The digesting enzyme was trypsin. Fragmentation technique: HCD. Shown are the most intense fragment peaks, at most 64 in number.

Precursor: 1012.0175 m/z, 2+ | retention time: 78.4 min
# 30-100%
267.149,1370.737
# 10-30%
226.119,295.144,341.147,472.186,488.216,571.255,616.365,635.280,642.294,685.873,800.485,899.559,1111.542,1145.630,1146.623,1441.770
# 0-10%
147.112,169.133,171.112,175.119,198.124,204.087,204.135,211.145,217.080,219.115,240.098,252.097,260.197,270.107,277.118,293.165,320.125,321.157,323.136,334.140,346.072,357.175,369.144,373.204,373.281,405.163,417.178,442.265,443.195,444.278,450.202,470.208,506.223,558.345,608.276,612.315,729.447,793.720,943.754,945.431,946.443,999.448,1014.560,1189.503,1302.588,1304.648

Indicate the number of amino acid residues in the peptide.
Its length is 18 residues.

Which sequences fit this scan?
FFEGTAPQMDVALNEILK
P(correct): 0.99

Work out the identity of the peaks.
147.112 → y1
260.197 → y2
373.281 → y3
616.365 → y5
729.447 → y6
800.485 → y7
899.559 → y8
1145.630 → y10
1370.737 → y12
685.873 → y12 2+
1441.770 → y13
295.144 → b2
635.280 → b6-H2O
267.149 → a2
171.112 → int(VA)
198.124 → int(PQ-CO)
226.119 → int(PQ)
277.118 → int(FE)
334.140 → int(FEG)
357.175 → int(LNE)
417.178 → int(MDVA)
472.186 → int(PQMD)
571.255 → int(PQMDV)
642.294 → int(PQMDVA)

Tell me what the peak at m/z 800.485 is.
Assignment for m/z 800.485: y7, i.e. the last 7 residues (ALNEILK), charge 1+.

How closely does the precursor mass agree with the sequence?
The deviation from the calculated m/z of 1012.0139 is +3.6 ppm.

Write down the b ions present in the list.
b2.